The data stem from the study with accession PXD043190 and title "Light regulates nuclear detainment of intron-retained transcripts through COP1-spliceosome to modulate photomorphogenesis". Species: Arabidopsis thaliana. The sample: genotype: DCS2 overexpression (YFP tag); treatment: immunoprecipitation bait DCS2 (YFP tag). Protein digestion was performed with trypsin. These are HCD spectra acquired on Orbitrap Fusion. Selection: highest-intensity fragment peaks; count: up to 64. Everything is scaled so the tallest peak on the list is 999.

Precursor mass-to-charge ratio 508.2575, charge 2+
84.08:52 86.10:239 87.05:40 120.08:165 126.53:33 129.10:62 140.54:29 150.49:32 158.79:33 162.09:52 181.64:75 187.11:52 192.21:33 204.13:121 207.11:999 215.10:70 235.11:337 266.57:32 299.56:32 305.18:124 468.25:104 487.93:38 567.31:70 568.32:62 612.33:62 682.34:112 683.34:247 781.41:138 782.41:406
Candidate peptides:
1) SFVDVYTGK | secure
Theoretical neutral mass: 1014.5022 Da | Intensity explained: 62% | Backbone bonds with an ion: 6 of 8 | Observed mass: 1014.500 Da
Fragment annotation:
84.08 52 K-NH3 immonium
86.10 239 ?
87.05 40 ?
120.08 165 F immonium
126.53 33 ?
129.10 62 y1-H2O
140.54 29 ?
150.49 32 ?
158.79 33 ?
162.09 52 ?
181.64 75 ?
187.11 52 y2-NH3
192.21 33 ?
204.13 121 y2
207.11 999 a2
215.10 70 int(VD)
235.11 337 b2
266.57 32 ?
299.56 32 ?
305.18 124 y3
468.25 104 y4
487.93 38 ?
567.31 70 y5
568.32 62 ?
612.33 62 ?
682.34 112 y6
683.34 247 ?
781.41 138 y7
782.41 406 ?